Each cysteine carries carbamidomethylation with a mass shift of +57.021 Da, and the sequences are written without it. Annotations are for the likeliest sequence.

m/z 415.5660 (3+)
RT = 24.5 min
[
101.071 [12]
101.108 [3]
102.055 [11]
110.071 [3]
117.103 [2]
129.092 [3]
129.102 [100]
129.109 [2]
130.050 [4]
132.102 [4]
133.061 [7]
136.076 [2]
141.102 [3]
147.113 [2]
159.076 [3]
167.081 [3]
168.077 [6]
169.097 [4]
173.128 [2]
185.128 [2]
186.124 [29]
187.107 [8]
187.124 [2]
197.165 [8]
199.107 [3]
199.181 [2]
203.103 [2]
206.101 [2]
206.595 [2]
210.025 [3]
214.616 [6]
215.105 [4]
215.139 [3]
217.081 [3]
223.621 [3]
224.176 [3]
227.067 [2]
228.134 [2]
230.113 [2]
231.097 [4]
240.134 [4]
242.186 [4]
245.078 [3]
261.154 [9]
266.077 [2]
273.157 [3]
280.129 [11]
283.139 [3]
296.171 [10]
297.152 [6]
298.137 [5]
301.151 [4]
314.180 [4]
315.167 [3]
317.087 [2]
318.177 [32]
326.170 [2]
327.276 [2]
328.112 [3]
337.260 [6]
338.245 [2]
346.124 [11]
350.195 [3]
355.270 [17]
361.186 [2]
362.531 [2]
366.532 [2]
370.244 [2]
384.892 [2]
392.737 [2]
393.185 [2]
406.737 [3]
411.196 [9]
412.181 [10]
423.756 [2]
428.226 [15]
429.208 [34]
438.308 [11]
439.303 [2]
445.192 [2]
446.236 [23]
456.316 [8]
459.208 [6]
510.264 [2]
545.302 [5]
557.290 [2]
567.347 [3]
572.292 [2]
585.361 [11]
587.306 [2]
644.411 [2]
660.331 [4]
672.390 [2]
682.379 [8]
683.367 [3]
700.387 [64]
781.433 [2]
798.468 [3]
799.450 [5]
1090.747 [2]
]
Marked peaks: 133.061: y1 +N | 261.154: y2 +K | 318.177: y3 +G | 446.236: y4 +Q | 223.621: y4²⁺ | 545.302: y5 +V | 273.157: y5²⁺ | 660.331: y6 +D | 242.186: b2 +KL | 355.270: b3 +I | 456.316: b4 +T | 585.361: b5 +E | 700.387: b6 +D | 799.450: b7 +V | 301.151: y3-NH3 | 428.226: y4-H2O | 429.208: y4-NH3 | 215.105: y4-NH3²⁺ | 224.176: b2-H2O | 337.260: b3-H2O | 338.245: b3-NH3 | 438.308: b4-H2O | 567.347: b5-H2O | 682.379: b6-H2O | 683.367: b6-NH3 | 101.108: a1 | 327.276: a3 | 672.390: a6 | 186.124: internal-GK | 203.103: internal-TE-CO | 215.139: internal-IT | 217.081: internal-ED-CO | 227.067: internal-ED-H2O | 228.134: internal-VQ | 231.097: internal-TE | 245.078: internal-ED | 314.180: internal-QGK | 328.112: internal-TED-H2O | 346.124: internal-TED | 445.192: internal-TEDV | 459.208: internal-ITED | 101.071: imm(Q) | 102.055: imm(E)
Match: KLITEDVQGKN 0.99
Modified residues: none; Explained intensity: 58%; Bond coverage: 9 of 10; Observed mass: 1243.676 Da; Peptide ends: one end was not made by the enzyme; Residues whose order the peaks leave open: K1-L2

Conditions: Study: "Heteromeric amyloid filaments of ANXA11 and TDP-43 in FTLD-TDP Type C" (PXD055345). Material from Homo sapiens was analysed. Conditions of this sample: material: prefrontal cortex, sarkosyl-insoluble filament extract; clinical group: FTLD-TDP type C; extract: sarkosyl-insoluble, chymotrypsin digest; fraction: 1. The proteins underwent chymotrypsin digestion. Fragmentation: HCD; instrument: Q Exactive Plus.